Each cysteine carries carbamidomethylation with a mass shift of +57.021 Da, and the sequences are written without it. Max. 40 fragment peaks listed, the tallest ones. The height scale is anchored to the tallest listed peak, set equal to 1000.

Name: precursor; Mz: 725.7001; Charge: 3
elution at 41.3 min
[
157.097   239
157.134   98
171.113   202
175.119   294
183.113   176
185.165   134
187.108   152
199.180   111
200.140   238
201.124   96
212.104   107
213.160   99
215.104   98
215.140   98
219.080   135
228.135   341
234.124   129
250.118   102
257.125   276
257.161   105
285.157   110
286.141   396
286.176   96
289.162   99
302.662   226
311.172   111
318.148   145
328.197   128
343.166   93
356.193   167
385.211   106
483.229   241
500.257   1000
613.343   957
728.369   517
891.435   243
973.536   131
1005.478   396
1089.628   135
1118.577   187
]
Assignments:
y1: 175.119
y2: 289.162
y4: 500.257
y5: 613.343
y6: 728.369
y7: 891.435
y8: 1005.478
y9: 1118.577
b2: 171.113
b3: 286.141
b4: 385.211
y4-NH3: 483.229
int(VI-CO): 185.165
int(VS): 187.108
int(VQ-CO): 200.140
int(PN): 212.104
int(VI): 213.160
int(DV): 215.104
int(SM): 219.080
int(VQ): 228.135
int(QQ): 257.125
int(VSM): 318.148
int(VQQ): 356.193
Putative peptide: GIDVQQVSMVINYDLPNNR 99%
Calculated monoisotopic mass: 2174.0790 Da; Error: -0.2 ppm; Matched intensity: 75%; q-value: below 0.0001; Protein match: RNA helicase (EmuJ_001193600, A0A068Y0S3); Measured neutral mass: 2174.078 Da

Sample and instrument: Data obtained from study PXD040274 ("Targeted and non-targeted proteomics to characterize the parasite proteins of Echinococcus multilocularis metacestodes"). Species sampled: Echinococcus multilocularis. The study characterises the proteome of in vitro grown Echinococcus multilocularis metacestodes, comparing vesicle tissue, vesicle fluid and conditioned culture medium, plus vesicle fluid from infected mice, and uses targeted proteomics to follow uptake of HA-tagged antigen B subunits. Sample conditions: material: metacestode vesicle tissue; method: nanoLC C18, Q Exactive, data-dependent label-free. enzyme=trypsin. Peptides were fragmented with HCD.